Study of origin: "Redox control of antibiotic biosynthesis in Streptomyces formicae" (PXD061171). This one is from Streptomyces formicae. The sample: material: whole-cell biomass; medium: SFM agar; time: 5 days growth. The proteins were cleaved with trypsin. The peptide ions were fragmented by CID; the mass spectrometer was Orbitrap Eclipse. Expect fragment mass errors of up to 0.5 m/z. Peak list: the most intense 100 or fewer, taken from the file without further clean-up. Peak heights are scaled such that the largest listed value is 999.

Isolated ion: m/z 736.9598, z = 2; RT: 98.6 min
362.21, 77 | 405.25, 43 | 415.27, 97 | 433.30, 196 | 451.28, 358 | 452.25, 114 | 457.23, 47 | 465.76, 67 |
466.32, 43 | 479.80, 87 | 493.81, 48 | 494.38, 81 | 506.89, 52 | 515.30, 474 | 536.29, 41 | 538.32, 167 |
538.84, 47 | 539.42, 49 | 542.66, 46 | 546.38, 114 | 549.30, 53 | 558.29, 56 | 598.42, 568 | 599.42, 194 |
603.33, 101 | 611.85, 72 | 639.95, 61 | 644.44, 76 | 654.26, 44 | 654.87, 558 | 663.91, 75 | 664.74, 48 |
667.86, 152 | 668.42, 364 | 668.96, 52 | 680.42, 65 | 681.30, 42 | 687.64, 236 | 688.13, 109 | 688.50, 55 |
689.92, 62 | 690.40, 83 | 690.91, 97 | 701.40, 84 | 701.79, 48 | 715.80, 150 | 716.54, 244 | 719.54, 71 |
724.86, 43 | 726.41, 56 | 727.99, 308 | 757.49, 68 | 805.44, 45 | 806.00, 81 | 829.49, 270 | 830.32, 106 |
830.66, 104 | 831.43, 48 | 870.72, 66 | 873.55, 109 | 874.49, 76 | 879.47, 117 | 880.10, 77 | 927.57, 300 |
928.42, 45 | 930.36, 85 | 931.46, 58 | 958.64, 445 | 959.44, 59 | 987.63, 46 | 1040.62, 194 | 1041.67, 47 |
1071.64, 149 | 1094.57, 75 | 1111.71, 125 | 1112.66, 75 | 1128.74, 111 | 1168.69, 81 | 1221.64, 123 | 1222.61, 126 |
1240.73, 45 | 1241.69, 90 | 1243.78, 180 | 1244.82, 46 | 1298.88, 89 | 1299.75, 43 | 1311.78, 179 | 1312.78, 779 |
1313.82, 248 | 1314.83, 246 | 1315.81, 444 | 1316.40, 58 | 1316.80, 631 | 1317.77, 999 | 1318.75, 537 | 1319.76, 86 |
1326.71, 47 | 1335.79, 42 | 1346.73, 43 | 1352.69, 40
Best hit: [+304.2071]-GALGLLELGLGR, almost certain
PTMs: a TMTpro tag on the N-terminus
Calculated mass: 1471.9047 Da
Mass error: +0.2 ppm
Matched intensity: 27%
Cleavages seen: 11 of 11
Stretches of unproven order: none
Peak assignments: b(1) (362.21) | a(2) (405.25) | b(2)-H2O (415.27) | b(2) (433.30) | y(5) (515.30) | b(3) (546.38) | b(4) (603.33) | y(6) (644.44) | b(5) (716.54) | precursor-H2O^2 (727.99) | y(7) (757.49) | b(6) (829.49) | b(6) 13C (830.32) | y(9) (927.57) | y(9) 13C (928.42) | b(7) (958.64) | b(7) 13C (959.44) | y(10) (1040.62) | y(10) 13C (1041.67) | b(8) (1071.64) | y(11)-NH3 (1094.57) | y(11) (1111.71) | y(11) 13C (1112.66) | b(9) (1128.74) | b(10) (1241.69) | b(11) (1298.88) | b(11) 13C (1299.75)